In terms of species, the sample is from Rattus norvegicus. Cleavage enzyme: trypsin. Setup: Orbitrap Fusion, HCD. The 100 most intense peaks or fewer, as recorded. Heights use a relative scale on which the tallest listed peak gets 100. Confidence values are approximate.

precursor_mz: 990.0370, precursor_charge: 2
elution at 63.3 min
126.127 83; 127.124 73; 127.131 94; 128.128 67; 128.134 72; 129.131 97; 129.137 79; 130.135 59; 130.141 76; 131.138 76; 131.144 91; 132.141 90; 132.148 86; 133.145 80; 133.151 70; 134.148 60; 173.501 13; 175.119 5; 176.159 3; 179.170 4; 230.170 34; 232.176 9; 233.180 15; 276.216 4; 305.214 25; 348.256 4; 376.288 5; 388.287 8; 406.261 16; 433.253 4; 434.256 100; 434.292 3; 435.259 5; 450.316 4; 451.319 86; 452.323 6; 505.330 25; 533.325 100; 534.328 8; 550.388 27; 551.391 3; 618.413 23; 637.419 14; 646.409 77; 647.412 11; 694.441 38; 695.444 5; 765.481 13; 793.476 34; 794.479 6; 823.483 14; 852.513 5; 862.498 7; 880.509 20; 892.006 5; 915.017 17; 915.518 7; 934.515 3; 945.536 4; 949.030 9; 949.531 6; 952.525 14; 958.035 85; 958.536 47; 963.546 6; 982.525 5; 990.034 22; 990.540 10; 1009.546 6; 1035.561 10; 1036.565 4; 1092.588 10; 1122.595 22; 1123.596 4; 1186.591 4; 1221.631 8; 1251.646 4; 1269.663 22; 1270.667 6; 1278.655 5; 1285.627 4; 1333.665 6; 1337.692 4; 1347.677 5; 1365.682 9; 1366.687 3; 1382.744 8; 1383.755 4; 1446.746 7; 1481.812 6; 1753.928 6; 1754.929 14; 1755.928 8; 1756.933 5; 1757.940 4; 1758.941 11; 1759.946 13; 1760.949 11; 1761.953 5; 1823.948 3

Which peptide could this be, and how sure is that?
1. [+304.2071]-EVIFSM[+15.9949]EEGSVK[+304.2071], probability 99%

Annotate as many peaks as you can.
  126.127 tag reporter
  127.124 tag reporter
  127.131 tag reporter
  128.128 tag reporter
  128.134 tag reporter
  129.131 tag reporter
  129.137 tag reporter
  130.135 tag reporter
  130.141 tag reporter
  131.138 tag reporter
  131.144 tag reporter
  132.141 tag reporter
  132.148 tag reporter
  133.145 tag reporter
  133.151 tag reporter
  134.148 tag reporter
  305.214 intact tag
  406.261 a1
  434.256 b1
  434.292 y1-17
  435.259 b1+i
  451.319 y1
  452.323 y1+i
  505.330 a2
  533.325 b2
  534.328 b2+i
  550.388 y2
  551.391 y2+i
  618.413 a3
  637.419 y3
  646.409 b3
  647.412 b3+i
  694.441 y4
  695.444 y4+i
  765.481 a4
  793.476 b4
  794.479 b4+i
  823.483 y5
  852.513 a5
  862.498 b5-18
  880.509 b5
  934.515 y6-18
  952.525 y6
  958.035 parent-64^2
  958.536 parent-64^2+i
  963.546 b6-64
  990.034 parent^2
  990.540 parent^2+i
  1035.561 y7-64
  1036.565 y7-64+i
  1092.588 b7-64
  1122.595 y8-64
  1123.596 y8-64+i
  1186.591 y8
  1221.631 b8-64
  1269.663 y9-64
  1270.667 y9-64+i
  1278.655 b9-64
  1285.627 b8
  1333.665 y9
  1365.682 b10-64
  1366.687 b10-64+i
  1382.744 y10-64
  1383.755 y10-64+i
  1446.746 y10
  1481.812 y11-64

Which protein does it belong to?
Echinoderm microtubule-associated protein-like 2 (Eml2, Q6P6T4), residues 11 to 22.

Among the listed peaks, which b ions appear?
b1, b2, b3, b4, b5 and b8.